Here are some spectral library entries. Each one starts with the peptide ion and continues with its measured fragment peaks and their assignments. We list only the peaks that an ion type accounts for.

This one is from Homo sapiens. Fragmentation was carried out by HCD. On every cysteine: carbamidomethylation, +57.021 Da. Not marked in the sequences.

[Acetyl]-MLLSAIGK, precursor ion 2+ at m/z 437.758
'129.103' '19' y1-H2O / '130.086' '7' y1-NH3 / '146.064' '30' a1 / '147.113' '10' y1 / '174.059' '15' b1
'183.114' '4' internal LS-H2O / '186.124' '15' y2-H2O / '187.108' '4' y2-NH3 / '199.181' '47' internal LL-CO / '201.124' '2' internal LS
'204.135' '58' y2 / '227.176' '11' internal LL / '254.151' '21' internal LSA-H2O / '272.161' '14' internal LSA / '287.143' '30' b2
'296.198' '5' internal LLS-H2O / '314.208' '2' internal LLS / '317.219' '37' y3 / '329.185' '5' internal SAIG / '342.227' '2' y7-H2O++
'385.245' '11' internal LLSA / '388.257' '16' y4 / '400.229' '3' b3 / '457.277' '4' y5-H2O / '475.289' '100' y5
'570.361' '10' y6-H2O / '588.373' '53' y6 / '701.460' '22' y7
Probability correct: 0.99

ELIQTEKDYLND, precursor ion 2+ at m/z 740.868
'136.077' '18' immonium Y / '215.141' '47' a2 / '225.125' '15' b2-H2O / '228.136' '12' internal LN / '231.063' '35' y2-NH3
'242.152' '24' internal IQ / '243.136' '87' b2 / '248.090' '100' y2 / '338.210' '15' b3-H2O / '344.147' '10' y3-NH3
'356.220' '20' b3 / '361.174' '14' y3 / '484.281' '8' b4 / '554.255' '8' y9-H2O++ / '567.319' '8' b5-H2O
'611.295' '11' y10-NH3++ / '619.804' '8' y10++ / '620.307' '8' y10++ iso1 / '732.358' '11' p-NH3++ / '767.364' '10' y6
'896.406' '14' y7 / '939.488' '10' b8-H2O / '957.495' '11' b8 / '980.431' '13' y8-NH3 / '997.455' '38' y8
'1102.550' '13' b9-H2O / '1108.490' '25' y9-NH3 / '1120.560' '21' b9 / '1125.516' '23' y9 / '1215.640' '9' b10-H2O
'1233.649' '27' b10 / '1238.605' '9' y10
Probability correct: 0.99